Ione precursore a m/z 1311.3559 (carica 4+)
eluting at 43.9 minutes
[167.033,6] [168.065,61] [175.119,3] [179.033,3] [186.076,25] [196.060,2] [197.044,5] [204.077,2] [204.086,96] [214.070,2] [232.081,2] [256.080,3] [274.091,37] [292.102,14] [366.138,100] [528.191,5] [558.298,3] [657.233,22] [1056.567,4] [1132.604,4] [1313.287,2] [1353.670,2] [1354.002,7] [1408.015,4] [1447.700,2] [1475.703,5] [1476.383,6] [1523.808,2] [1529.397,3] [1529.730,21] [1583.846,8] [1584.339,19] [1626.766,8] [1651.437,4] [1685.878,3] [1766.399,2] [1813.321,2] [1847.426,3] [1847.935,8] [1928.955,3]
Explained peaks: none made
Proposed peptides: none found
Observed mass: 5241.394 Da

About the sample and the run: Sample details: material: plasma. Peptides were produced with trypsin as the protease. Frag. method: HCD.